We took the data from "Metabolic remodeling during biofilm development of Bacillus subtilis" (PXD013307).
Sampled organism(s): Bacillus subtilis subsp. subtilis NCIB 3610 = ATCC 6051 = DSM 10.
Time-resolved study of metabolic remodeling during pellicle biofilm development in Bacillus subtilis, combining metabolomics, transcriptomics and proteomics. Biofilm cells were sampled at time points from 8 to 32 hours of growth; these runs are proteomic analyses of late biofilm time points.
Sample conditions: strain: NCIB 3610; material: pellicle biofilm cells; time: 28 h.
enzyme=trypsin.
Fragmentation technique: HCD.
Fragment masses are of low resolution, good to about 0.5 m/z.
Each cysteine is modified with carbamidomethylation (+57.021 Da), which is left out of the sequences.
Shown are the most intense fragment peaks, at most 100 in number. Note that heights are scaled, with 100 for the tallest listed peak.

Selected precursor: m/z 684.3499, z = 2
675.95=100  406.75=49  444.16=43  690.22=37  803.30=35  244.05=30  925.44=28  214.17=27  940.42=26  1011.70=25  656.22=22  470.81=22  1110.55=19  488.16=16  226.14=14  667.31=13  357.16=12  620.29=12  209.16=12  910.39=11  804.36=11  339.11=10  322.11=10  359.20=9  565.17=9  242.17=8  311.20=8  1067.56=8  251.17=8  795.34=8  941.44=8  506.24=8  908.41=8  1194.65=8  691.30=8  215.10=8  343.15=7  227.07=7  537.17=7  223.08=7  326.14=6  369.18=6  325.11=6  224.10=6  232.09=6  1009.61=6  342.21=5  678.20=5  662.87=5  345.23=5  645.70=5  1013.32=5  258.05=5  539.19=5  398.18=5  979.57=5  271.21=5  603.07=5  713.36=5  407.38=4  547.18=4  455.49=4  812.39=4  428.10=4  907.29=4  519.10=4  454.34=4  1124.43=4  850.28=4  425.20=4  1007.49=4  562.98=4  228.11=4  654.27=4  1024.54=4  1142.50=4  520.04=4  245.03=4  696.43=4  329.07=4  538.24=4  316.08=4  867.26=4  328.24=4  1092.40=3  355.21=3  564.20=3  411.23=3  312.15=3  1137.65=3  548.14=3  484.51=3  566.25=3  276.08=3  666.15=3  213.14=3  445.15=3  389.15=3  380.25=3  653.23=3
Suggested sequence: ENIAHISDEALR - 99%
Mods: none
Elemental formula: C57H94N18O21
Precursor mass error: +0.8 ppm
Explained intensity: 30%
Bond coverage: 8 of 11
Labelled peaks:
- y6, 690.22
- y7, 803.30
- b2, 244.05
- y8, 940.42
- y8++, 470.81
- y4, 488.16
- b2-H2O, 226.14
- b3, 357.16
- y11++, 620.29
- y7 M+1, 804.36
- b3-H2O, 339.11
- y3, 359.20
- b5, 565.17
- y8 M+1, 941.44
- y6 M+1, 691.30
- a5, 537.17
- b6, 678.20
- b5-H2O, 547.18
- b4, 428.10
- a3, 329.07
- b5 M+1, 566.25